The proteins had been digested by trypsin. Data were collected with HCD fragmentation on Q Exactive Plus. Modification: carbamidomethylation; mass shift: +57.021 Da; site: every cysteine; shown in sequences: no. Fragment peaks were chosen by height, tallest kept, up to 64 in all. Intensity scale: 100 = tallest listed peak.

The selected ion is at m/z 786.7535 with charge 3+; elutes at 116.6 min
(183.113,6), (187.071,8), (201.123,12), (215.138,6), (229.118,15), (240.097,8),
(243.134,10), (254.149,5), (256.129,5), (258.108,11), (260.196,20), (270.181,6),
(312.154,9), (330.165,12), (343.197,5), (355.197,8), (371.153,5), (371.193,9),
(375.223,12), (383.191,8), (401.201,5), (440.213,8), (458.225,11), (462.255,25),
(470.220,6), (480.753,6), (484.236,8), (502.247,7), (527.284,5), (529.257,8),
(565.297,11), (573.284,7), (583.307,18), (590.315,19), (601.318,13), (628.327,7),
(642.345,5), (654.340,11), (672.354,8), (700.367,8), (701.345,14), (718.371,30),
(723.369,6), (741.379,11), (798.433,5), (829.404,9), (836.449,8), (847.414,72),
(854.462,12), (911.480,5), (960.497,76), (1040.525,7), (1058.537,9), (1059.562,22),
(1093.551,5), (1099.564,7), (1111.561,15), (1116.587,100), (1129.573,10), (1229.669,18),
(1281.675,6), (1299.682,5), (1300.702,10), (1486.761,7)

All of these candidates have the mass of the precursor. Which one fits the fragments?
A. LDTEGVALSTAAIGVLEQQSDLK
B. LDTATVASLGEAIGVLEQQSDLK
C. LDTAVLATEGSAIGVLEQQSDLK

Which one? B, LDTATVASLGEAIGVLEQQSDLK. b and y ions matched to peaks: 17 for A, 22 for B and 18 for C.

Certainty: very strong
Annotated peaks: int. GE = 187.07, a2+ = 201.12, int. LE-CO = 215.14, b2+ = 229.12, int. EQ-H2O = 240.10, int. LE = 243.13, int. EQ = 258.11, y2+ = 260.20, int. IGV = 270.18, b3-H2O+ = 312.15, b3+ = 330.17, int. ATVA = 343.20, int. LEQ = 371.19, y3+ = 375.22, b4-H2O+ = 383.19, b4+ = 401.20, y4+ = 462.26, y8++ = 480.75, b5-H2O+ = 484.24, b5+ = 502.25, y5-NH3+ = 573.28, b6-H2O+ = 583.31, y5+ = 590.32, b6+ = 601.32, y12-NH3++ = 642.35, b7-H2O+ = 654.34, b7+ = 672.35, y6-H2O+ = 700.37, y6-NH3+ = 701.35, y6+ = 718.37, b8-H2O+ = 741.38, y7-H2O+ = 829.40, y7+ = 847.41, b9-H2O+ = 854.46, b10-H2O+ = 911.48, y8+ = 960.50, b11-H2O+ = 1040.53, b11+ = 1058.54, y9+ = 1059.56, y10-NH3+ = 1099.56, b12-H2O+ = 1111.56, y10+ = 1116.59, b12+ = 1129.57, y11+ = 1229.67, b14-H2O+ = 1281.68, b14+ = 1299.68, y12+ = 1300.70, y14+ = 1486.76